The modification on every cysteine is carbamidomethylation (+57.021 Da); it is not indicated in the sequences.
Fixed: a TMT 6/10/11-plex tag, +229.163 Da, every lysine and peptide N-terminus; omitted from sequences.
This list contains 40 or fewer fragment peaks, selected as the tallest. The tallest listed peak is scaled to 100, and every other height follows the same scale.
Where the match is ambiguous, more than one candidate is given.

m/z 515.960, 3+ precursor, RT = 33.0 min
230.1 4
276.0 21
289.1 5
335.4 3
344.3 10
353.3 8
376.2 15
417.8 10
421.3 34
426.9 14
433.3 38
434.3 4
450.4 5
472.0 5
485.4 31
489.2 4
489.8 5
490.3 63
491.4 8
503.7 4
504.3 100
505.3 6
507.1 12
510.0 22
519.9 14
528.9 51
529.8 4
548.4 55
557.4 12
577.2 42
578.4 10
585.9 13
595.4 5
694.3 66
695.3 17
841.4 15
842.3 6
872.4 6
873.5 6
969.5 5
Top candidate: MYAVFQSGGK, probability 99%
PTMs: only the fixed ones; Chemical formula: C65[13C]8H114N14[15N]2O18S; Calculated mass: 1544.8427 Da; Explained intensity: 75%; From protein: Large ribosomal subunit protein bL21 (rplU, P0AG49); Position in protein: 1-10
Assignments: 376.2 -> y_1 +K, 433.3 -> y_2 +G, 490.3 -> y_3 +G, 577.2 -> y_4 +S, 353.3 -> y_5++ +Q, 426.9 -> y_6++ +F, 595.4 -> b_3 +MYA, 694.3 -> b_4 +V, 841.4 -> b_5 +F, 421.3 -> b_5++, 969.5 -> b_6 +Q, 485.4 -> b_6++, 528.9 -> b_7++ +S, 557.4 -> b_8++ +G, 585.9 -> b_9++ +G, 344.3 -> y_5-H2O++, 417.8 -> y_6-H2O++, 519.9 -> b_7-H2O++, 548.4 -> b_8-H2O++, 510.0 -> precursor-H2O+++, 434.3 -> y_2 iso1, 491.4 -> y_3 iso1, 578.4 -> y_4 iso1, 695.3 -> b_4 iso1, 842.3 -> b_5 iso1

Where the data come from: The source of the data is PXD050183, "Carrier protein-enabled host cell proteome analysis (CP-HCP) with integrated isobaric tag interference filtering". The origin of the sample is Escherichia coli. The sample: strain: DH5-alpha; material: cell lysate digest; medium: LB broth. Digestion enzyme: trypsin. Instrument and fragmentation method: Orbitrap Fusion, CID. Fragments were measured at unit resolution, so match them within 0.5 m/z.